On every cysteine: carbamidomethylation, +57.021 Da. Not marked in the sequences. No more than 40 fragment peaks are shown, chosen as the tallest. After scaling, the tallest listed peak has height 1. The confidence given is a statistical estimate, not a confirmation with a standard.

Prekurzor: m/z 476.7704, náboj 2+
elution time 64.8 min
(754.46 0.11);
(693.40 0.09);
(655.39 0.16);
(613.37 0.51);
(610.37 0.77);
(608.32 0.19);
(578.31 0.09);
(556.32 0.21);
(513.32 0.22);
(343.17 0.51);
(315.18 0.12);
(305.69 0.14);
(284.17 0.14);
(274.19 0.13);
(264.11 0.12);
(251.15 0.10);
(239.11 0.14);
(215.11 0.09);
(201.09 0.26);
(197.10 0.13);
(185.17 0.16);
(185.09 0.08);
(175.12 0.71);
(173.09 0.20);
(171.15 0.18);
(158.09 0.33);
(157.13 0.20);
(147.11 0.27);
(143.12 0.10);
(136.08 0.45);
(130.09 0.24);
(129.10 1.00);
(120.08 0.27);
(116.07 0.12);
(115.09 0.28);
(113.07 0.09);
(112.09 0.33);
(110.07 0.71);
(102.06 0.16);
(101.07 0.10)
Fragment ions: 175.12 -> y1 +R; 513.32 -> y5; 610.37 -> y6 +P; 305.69 -> y6^2+; 343.17 -> b3 +[+27.9949]-TGR; 608.32 -> b6 +PPA; 158.09 -> y1-17; 215.11 -> y2-17; 102.06 -> a1; 315.18 -> a3; 112.09 -> imm R-17
What it could be:
* [+27.9949]-TGRPPALGR - fairly confident, 85%
Chemical formula: C40H69N15O12
Calculated monoisotopic mass: 951.5250 Da
Mass error: +1.3 ppm
Share of listed intensity explained: 35%
Bonds covered: 4 of 8
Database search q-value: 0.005
Protein match: Glutathione hydrolase proenzyme (ggt_1, A0ABR4RG73)
Location: 9-17
Species: Bordetella bronchiseptica
Precursor neutral mass: 951.526 Da
Order taken from the database: T1-R3, P5-A6, L7-G8

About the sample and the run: Sampled organism(s): Bordetella bronchiseptica. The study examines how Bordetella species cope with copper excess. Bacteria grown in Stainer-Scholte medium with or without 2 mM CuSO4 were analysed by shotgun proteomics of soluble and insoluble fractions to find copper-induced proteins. Sample conditions: material: cells; medium: Stainer-Scholte medium. The protease used was trypsin. Which instrument? Q Exactive.